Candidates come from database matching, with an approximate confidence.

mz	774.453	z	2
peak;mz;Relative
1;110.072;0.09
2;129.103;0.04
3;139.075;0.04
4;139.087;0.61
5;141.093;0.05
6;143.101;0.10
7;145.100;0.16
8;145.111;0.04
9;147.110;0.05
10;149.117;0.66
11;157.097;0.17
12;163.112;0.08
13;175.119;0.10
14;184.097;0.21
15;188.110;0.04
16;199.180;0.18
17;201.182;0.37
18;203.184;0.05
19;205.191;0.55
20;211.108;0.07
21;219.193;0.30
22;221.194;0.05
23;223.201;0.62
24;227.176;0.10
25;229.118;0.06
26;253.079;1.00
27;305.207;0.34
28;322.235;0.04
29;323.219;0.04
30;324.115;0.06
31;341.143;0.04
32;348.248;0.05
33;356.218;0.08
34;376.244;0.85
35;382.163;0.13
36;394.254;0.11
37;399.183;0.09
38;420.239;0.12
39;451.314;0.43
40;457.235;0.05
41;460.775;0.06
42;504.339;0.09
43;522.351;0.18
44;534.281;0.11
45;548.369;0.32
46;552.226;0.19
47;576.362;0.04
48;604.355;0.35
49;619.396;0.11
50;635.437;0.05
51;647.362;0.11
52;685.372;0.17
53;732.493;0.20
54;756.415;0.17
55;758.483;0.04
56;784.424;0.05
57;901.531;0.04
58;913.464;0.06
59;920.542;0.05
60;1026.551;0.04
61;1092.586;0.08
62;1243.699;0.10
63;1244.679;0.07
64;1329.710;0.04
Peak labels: 451.314 y1 | 522.351 y2 | 420.239 b1 | 647.362 b3 | 534.281 b2 | 110.072 H immonium | 504.339 y2-H2O | 913.464 b5 | 784.424 b4 | 457.235 b5^2 | 635.437 y3 | 901.531 y5 | 1026.551 b6
Peptide: [+304.2054]-DNIHELAK[+304.2054]
Estimated confidence: probable
Alternative assignments: none
Modified residues: an iTRAQ 8-plex tag on the N-terminus and an iTRAQ 8-plex tag on K8
Molecular formula: C54[13C]14H114N18[15N]2O20
Calculated monoisotopic mass: 1546.8929 Da
Intensity explained: 13%
Bond coverage: 7 of 7
Source protein: Probable methylmalonate-semialdehyde/malonate-semialdehyde dehydrogenase [acylating], mitochondrial (C7M84_007473, A0A423TC54)
Organism: Penaeus vannamei
Order not fixed by the main ion series: none

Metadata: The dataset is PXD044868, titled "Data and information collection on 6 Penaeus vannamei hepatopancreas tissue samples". Organism: Penaeus vannamei. Recorded for this sample: material: hepatopancreas; treatment: white spot syndrome virus infection; time: 12 h post infection. The sample was digested using trypsin. The instrument in this experiment was Q Exactive HF.